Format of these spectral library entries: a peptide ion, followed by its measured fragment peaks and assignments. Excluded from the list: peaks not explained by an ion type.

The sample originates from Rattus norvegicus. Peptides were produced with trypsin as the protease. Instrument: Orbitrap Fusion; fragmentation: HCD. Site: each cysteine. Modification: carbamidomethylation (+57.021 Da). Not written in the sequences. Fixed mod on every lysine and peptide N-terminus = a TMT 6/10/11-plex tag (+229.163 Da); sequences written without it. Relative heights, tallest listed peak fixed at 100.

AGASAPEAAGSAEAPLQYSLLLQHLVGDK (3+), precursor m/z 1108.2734
169.097,9 (int(AP))
183.149,30 (int(PL-CO))
199.108,13 (int(PE-CO))
211.144,18 (int(PL))
223.156,8 (int(HL-CO))
227.102,39 (int(PE))
230.170,87 (whole tag)
242.150,9 (int(LQ))
251.150,12 (int(HL))
298.140,20 (int(APE))
301.208,8 (b1)
339.203,42 (int(PLQ))
358.229,10 (b2)
376.276,73 (y1)
379.209,18 (int(LQH))
401.272,10 (a3)
429.266,27 (b3)
488.304,11 (a4)
491.303,10 (y2)
498.287,8 (b4-H2O)
516.299,48 (b4)
548.325,58 (y3)
559.341,29 (a5)
569.324,15 (b5-H2O)
587.336,100 (b5)
647.393,46 (y4)
666.378,22 (b6-H2O)
760.478,35 (y5)
785.440,8 (a7)
813.431,48 (b7)
856.474,10 (a8)
884.468,38 (b8)
897.537,36 (y6)
955.504,20 (b9)
1012.526,19 (b10)
1025.593,12 (y7)
1099.560,11 (b11)
1170.594,12 (b12)
1299.638,32 (b13)
1370.672,24 (b14)
Confidence in the match: firm, 99%